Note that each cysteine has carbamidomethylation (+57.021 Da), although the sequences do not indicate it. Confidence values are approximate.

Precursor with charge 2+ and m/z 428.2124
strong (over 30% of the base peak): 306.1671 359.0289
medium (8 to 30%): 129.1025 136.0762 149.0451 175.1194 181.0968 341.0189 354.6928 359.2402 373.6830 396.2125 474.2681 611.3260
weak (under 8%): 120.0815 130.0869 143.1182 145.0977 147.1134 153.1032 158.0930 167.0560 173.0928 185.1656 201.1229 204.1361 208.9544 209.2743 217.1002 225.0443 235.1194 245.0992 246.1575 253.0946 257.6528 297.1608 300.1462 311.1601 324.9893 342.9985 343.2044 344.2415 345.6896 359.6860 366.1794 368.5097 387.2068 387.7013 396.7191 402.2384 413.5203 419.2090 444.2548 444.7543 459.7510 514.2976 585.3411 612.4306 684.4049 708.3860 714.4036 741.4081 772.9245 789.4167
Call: M[Oxidation]PHDLAR [very high]
Chemical formula: C35H58N12O11S; Theoretical neutral mass: 854.4069 Da; Matched intensity: 38%; Cleavages seen: 6 of 6; Source protein: Trifunctional enzyme subunit beta, mitochondrial (Hadhb, Q99JY0); Residues: 76-82; Organism: Mus musculus; Precursor neutral mass: 854.410 Da; Specificity: one end was not made by the enzyme; Residues whose order the peaks leave open: none
Fragment ions:
- 175.1194: y1
- 246.1575: y2
- 359.2402: y3
- 474.2681: y4
- 611.3260: y5
- 306.1671: y5 2+
- 708.3860: y6
- 354.6928: y6 2+
- 245.0992: b2
- 158.0930: y1-NH3
- 297.1608: y5-H2O 2+
- 345.6896: y6-H2O 2+
- 181.0968: b2-CH4SO
- 217.1002: a2
- 396.2125: precursor-CH4SO 2+
- 419.2090: precursor-H2O 2+
- 366.1794: int(HDL)

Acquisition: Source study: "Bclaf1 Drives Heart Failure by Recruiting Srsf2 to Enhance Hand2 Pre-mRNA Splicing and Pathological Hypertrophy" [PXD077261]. The sample is from Mus musculus. Sample conditions: extract: gel band, in-gel tryptic digest. Proteolysis: trypsin. Instrument used: Q Exactive. Fragmentation used: HCD.